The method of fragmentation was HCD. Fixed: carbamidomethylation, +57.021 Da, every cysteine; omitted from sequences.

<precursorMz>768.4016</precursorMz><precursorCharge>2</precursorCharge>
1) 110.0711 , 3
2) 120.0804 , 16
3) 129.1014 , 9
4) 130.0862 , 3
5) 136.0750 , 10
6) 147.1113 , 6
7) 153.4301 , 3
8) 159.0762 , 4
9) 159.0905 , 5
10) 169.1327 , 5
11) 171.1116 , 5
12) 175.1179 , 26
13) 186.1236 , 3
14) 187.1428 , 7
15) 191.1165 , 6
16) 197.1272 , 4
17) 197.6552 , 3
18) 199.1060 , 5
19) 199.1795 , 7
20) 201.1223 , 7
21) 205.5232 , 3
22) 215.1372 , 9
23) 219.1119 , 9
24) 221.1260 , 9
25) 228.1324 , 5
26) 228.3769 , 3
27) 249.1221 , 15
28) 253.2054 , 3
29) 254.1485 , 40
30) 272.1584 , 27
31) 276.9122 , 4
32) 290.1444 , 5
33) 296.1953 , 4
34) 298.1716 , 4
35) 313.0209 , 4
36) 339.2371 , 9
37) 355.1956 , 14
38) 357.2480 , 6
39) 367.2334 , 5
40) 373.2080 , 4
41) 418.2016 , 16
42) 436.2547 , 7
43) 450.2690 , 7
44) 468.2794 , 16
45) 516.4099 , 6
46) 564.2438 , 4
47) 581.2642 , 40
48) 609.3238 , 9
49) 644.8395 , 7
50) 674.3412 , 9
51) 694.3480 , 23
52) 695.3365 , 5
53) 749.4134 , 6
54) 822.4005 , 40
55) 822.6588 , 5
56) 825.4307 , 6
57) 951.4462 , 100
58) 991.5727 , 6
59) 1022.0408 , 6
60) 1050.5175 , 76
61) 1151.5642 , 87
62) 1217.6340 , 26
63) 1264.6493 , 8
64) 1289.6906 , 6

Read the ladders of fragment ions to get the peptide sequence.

At charge 2+, a precursor m/z of 768.4016 gives a neutral mass of 1534.789 Da.

Here is the y series, read from the C-terminus and starting from water plus a proton (19.018):
y1 175.1179: +156.1001 = R
y2 290.1444: +115.0265 = D
y3 418.2016: +128.0572 = Q
y4 581.2642: +163.0626 = Y
y5 694.3480: +113.0838 = L/I
y6 822.4005: +128.0525 = Q
y7 951.4462: +129.0457 = E
y8 1050.5175: +99.0713 = V
y9 1151.5642: +101.0467 = T
y10 1264.6493: +113.0851 = L/I
Gap between the last y ion and the whole peptide (MH+): 271.15 = perhaps D + R (order unknown)

b series, N-terminal end first, starting from the mass of a proton (1.007):
b2 171.1116: +170.1043 = perhaps A + V, or G + L/I (order unknown)
b3 272.1584: +101.0468 = T

The steps fix <gap 170.1043>TLTVEQLYQDR, where a mass stands for residues that they leave open. Each L may be isoleucine.

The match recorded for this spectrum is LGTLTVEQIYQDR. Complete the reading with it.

The gap of 170.1043 is LG, calculated 170.106.
The whole peptide comes to 1534.799 Da, against 1534.789 measured.

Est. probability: 0.99
Fragment annotation: immonium Y at 136.0750 | GT internal at 159.0762 | b2+ at 171.1116 | y1+ at 175.1179 | TL-CO internal at 187.1428 | TL-H2O internal at 197.1272 | TV internal at 201.1223 | TL internal at 215.1372 | b3-H2O+ at 254.1485 | b3+ at 272.1584 | y2+ at 290.1444 | b4-H2O+ at 367.2334 | GTLT internal at 373.2080 | y3+ at 418.2016 | b5-H2O+ at 468.2794 | y4+ at 581.2642 | y11-H2O++ at 674.3412 | y5+ at 694.3480 | y6+ at 822.4005 | b8-NH3+ at 825.4307 | y7+ at 951.4462 | y8+ at 1050.5175 | y9+ at 1151.5642 | y10+ at 1264.6493